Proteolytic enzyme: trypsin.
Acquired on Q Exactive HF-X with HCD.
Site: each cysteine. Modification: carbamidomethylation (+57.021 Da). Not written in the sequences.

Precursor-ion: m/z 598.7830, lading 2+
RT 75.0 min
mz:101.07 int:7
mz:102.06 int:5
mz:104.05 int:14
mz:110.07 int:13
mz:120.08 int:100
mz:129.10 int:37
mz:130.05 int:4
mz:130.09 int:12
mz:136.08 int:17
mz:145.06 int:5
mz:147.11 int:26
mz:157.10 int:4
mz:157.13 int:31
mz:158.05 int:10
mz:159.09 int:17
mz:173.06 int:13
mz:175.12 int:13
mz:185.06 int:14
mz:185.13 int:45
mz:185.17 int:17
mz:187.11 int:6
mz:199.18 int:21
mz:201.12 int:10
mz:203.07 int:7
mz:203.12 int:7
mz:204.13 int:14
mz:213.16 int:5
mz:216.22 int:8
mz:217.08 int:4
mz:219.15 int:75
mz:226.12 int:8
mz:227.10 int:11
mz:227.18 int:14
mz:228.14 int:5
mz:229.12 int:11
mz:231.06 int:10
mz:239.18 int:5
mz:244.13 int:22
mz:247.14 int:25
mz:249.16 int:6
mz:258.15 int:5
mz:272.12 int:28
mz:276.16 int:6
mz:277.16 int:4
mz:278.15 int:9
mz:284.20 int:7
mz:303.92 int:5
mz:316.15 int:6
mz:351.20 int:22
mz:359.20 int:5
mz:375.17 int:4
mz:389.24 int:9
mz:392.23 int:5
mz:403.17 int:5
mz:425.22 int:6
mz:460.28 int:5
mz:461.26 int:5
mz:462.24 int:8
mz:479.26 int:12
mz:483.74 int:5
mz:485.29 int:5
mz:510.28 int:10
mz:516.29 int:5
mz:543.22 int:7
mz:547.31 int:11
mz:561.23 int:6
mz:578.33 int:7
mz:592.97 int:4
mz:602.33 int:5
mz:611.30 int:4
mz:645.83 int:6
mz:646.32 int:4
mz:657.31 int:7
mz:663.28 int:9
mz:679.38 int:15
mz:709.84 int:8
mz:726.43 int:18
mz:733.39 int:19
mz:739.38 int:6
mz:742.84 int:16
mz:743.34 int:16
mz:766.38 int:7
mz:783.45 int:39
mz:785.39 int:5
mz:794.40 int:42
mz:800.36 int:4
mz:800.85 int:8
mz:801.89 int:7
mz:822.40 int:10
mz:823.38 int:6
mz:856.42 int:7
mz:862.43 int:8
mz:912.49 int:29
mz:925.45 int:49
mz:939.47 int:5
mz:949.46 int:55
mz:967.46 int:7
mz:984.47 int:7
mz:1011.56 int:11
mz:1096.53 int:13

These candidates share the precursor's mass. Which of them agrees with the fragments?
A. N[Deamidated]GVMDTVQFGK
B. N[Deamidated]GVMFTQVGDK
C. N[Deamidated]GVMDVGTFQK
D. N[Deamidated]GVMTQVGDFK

A
Matching b and y ions: 11 for A, 6 for B, 7 for C and 6 for D.

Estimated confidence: 0.98
Fragment matches: 101.07 (imm(Q)), 104.05 (imm(M)), 120.08 (imm(F)), 129.10 (y1-H2O), 130.09 (y1-NH3), 145.06 (a2), 147.11 (y1), 173.06 (b2), 187.11 (y2-NH3), 204.13 (y2), 244.13 (a3), 272.12 (b3), 316.15 (internal DTV), 351.20 (y3), 375.17 (a4), 403.17 (b4), 461.26 (y4-H2O), 462.24 (y4-NH3), 479.26 (y4), 578.33 (y5), 679.38 (y6), 794.40 (y7), 925.45 (y8)